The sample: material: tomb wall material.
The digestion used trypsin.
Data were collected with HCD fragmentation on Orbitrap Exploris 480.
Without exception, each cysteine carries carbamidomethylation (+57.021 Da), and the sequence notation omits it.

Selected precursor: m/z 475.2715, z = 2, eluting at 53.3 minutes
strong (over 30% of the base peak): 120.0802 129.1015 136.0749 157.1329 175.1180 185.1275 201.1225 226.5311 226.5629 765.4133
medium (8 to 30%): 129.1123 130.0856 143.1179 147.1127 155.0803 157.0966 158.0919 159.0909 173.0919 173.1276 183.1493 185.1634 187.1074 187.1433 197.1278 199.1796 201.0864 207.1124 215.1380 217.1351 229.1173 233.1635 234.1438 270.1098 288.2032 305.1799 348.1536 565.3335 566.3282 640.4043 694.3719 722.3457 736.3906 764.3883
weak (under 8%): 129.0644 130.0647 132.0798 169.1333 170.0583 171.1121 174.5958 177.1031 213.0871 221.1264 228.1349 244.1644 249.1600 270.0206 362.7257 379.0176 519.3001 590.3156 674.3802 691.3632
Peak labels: 157.1329 (a2); 120.0802 (Imm-F); 129.1015 (y1-H2O); 185.1275 (b2); 765.4133 (y7); 201.1225 (y4-NH3^2+); 147.1127 (y1); 305.1799 (y3); 234.1438 (y2); 565.3335 (y5); 130.0856 (y1-NH3); 348.1536 (AEF internal); 694.3719 (y6)
Possible peptides:
* ALAEFLASK, confident, 98%
Modifications: none; Formula: C44H72N10O13; Intensity explained: 38%; Bonds covered: 6 of 8; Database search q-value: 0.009